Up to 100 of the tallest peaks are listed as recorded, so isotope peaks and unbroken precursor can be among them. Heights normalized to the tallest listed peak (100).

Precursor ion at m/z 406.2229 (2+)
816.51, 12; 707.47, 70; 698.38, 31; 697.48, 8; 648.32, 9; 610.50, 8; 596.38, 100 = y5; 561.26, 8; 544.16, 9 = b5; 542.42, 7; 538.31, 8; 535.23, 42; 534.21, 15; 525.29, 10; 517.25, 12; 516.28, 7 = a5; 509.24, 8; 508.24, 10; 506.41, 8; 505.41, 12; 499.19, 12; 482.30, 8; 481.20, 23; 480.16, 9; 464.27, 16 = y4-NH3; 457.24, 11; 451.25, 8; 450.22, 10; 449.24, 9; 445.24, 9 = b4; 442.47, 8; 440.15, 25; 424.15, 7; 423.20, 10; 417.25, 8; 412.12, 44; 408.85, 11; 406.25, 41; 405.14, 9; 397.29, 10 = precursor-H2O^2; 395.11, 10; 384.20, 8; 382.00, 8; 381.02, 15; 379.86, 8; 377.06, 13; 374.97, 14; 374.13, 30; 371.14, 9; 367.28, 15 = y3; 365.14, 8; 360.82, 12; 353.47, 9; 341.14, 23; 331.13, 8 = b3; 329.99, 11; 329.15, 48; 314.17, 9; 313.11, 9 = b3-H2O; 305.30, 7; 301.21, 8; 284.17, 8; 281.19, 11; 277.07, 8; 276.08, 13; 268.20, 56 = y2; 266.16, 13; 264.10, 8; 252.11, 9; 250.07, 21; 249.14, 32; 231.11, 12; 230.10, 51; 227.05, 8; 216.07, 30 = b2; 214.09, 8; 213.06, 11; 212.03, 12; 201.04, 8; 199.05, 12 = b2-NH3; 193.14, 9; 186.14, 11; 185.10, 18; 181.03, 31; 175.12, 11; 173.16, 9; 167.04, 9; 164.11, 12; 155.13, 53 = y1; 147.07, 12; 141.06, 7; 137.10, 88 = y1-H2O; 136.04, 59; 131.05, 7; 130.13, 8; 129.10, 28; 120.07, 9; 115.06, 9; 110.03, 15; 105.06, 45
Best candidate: SQDNVIK(+8)
Confidence: confident
PTMs: a heavy SILAC label on K7
Share of listed intensity explained: 24%
Bond coverage: 5 of 6
Species: Homo sapiens
Order not shown by the fragments: S1-Q2

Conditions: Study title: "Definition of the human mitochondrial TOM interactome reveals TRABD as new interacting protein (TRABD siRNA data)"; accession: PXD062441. Material from Homo sapiens was analysed. Sample details: strain: HEK293 Flp-In T-REx; material: whole cell lysate; medium: SILAC DMEM high glucose with 10% dialyzed FBS; time: 72 h after siRNA transfection; silac mix: TRABD siRNA versus non-targeting siRNA. Proteins were proteolysed with trypsin. Data were collected with HCD fragmentation on Orbitrap Ascend. Fragment m/z values are accurate only to about 0.5.